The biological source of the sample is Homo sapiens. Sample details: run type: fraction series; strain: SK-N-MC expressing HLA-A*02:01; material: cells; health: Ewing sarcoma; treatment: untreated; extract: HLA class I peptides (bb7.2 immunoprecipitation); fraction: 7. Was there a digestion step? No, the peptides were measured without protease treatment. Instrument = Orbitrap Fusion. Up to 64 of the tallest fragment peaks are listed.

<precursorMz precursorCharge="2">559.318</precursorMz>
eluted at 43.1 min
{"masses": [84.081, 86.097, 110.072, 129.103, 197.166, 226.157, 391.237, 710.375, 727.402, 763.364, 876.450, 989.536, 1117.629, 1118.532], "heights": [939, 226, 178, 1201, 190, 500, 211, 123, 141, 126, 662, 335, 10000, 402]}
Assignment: KILEENPKF, probability 0.90
Mods: none
Chemical formula: C52H84N12O15
Calculated mass: 1116.6179 Da
Explained intensity: 84%
Species: Homo sapiens
Explained peaks: K-NH3 immonium = 84.081, L/I immonium = 86.097, y3 = 391.237, b6-NH3 = 710.375, b6 = 727.402, y6 = 763.364, y7 = 876.450, y8 = 989.536, precursor = 1117.629